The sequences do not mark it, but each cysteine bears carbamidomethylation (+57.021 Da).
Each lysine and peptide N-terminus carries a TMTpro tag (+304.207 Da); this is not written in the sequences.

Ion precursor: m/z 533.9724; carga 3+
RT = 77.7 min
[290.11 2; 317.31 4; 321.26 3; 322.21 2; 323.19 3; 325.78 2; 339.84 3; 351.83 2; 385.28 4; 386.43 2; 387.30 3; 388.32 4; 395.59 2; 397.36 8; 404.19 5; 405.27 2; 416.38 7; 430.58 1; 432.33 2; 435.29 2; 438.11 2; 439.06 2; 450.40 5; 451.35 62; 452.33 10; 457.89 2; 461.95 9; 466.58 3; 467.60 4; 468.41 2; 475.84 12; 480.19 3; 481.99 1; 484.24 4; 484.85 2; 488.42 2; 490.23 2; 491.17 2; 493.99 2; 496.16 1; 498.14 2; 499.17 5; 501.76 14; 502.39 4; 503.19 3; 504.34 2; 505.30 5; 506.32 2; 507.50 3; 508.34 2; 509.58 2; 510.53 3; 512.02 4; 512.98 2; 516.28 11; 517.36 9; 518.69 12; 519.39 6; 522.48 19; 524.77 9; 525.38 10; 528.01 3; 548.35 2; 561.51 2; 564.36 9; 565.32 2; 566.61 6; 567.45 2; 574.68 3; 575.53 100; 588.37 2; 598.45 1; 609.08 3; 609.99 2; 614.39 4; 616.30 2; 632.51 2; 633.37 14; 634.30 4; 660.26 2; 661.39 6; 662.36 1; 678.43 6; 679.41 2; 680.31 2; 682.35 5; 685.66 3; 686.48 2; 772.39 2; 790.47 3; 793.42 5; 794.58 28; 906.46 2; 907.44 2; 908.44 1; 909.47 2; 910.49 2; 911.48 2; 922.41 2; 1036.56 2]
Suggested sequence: SLQCENLK
Assignment confidence: 0.99
Modifications: only the fixed ones; Monoisotopic mass: 1598.8947 Da; From protein: Sperm-associated antigen 5 (SPAG5, Q96R06); Observed mass: 1598.895 Da; Order not fixed by the main ion series: S1-L2
Annotated peaks:
mz,ion
451.35,y1+ +K
564.36,y2+ +L
678.43,y3+ +N
404.19,y4++ +E
484.24,y5++ +C
548.35,y6++ +Q
505.30,b2+ +SL
633.37,b3+ +Q
793.42,b4+ +C
397.36,b4++
461.95,b5++ +E
518.69,b6++ +N
575.53,b7++ +L
661.39,y3-NH3+
616.30,b3-NH3+
452.33,y1+ iso1
506.32,b2+ iso1
565.32,y2+ iso1
634.30,b3+ iso1
662.36,y3-NH3+ iso1
679.41,y3+ iso1

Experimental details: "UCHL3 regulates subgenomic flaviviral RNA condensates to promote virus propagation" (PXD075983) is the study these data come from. The sample material stems from Homo sapiens. Biotin-labelled proteins captured on streptavidin magnetic beads, eluted by boiling, digested, TMT labelled, peptides fractionated; LC-MS/MS on Q Exactive Orbitrap. Experimental condition: strain: HEK293; material: streptavidin pulldown of cell lysate; extract: biotinylated proteins (BASU proximity labelling, streptavidin enrichment); mixed conditions: ZIKV sfRNA-BoxB or control RNA motif, Zika virus or mock infection. enzyme=trypsin. These are CID spectra acquired on Q Exactive HF. Fragment masses are of low resolution, good to about 0.5 m/z.